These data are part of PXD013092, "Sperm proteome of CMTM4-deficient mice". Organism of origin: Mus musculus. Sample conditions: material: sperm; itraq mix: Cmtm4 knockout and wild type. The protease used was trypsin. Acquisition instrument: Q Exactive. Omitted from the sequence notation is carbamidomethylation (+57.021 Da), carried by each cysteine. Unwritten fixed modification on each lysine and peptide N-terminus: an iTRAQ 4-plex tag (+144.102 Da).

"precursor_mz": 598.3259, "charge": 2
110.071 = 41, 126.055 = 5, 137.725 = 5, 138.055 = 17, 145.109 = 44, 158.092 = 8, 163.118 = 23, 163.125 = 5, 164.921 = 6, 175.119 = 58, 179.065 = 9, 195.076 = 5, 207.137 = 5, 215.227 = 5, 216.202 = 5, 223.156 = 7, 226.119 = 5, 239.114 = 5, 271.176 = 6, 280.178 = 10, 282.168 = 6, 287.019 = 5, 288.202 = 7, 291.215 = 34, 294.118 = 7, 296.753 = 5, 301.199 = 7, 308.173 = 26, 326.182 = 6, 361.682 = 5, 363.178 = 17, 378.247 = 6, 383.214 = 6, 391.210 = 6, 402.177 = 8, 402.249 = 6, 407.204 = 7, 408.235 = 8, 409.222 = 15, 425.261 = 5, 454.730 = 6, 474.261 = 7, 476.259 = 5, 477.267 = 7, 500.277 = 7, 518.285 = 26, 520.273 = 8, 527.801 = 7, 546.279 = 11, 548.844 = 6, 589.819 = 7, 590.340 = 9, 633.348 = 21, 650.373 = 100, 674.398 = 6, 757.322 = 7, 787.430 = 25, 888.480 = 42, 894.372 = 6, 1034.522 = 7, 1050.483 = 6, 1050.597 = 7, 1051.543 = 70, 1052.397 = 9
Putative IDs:
1. YTHPQHIR - 98%
Precursor mass error: -0.6 ppm | Matched intensity: 58% | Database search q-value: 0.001 | Source protein: Malonyl-CoA-acyl carrier protein transacylase, mitochondrial (Mcat, Q8R3F5) | Position in protein: 304-311 | Taxon: Mus musculus | Observed mass: 1194.637 Da
Annotation: 110.071 imm. H | 145.109 tag ion | 158.092 y1-NH3+ | 175.119 y1+ | 226.119 PQ internal | 239.114 TH internal | 271.176 y2-NH3+ | 280.178 a1+ | 288.202 y2+ | 308.173 b1+ | 363.178 HPQ internal | 391.210 b2-H2O+ | 408.235 y3-NH3+ | 409.222 b2+ | 425.261 y3+ | 454.730 b6++ | 476.259 PQHI internal | 518.285 a3+ | 546.279 b3+ | 589.819 precursor-NH3++ | 633.348 y5-NH3+ | 650.373 y5+ | 787.430 y6+ | 888.480 y7+